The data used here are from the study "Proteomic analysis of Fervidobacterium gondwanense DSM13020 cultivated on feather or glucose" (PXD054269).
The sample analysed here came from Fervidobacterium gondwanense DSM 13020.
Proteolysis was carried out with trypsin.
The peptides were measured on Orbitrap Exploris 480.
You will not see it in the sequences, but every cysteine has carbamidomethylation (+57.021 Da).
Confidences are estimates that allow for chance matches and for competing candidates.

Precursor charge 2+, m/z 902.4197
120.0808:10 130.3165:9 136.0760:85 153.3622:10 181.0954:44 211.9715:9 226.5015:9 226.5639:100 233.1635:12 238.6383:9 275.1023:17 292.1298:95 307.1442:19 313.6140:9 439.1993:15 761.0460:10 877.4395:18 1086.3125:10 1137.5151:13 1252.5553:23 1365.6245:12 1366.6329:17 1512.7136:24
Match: YQFLDMETEQVLCK (0.90)
Mods: only the fixed ones | Elemental formula: C79H122N18O26S2 | Calculated mass: 1802.8219 Da | Mass error: +1.6 ppm | Bond coverage: 6 of 13 | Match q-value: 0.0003 | From protein: Acetate kinase (ackA, A0A1M7TBT8) | Residues: 15-28 | Protein's organism: Fervidobacterium gondwanense | Precursor neutral mass: 1802.825 Da | Residues whose order the peaks leave open: Y1-Q2, M6-E7, T8-L12, C13-K14
Peak annotations: 120.08 imm F; 136.08 imm Y; 275.10 b2-NH3; 292.13 b2; 307.14 y2; 439.20 b3; 877.44 y7; 1137.52 y9; 1252.56 y10; 1365.62 y11; 1366.63 y11 isotope; 1512.71 y12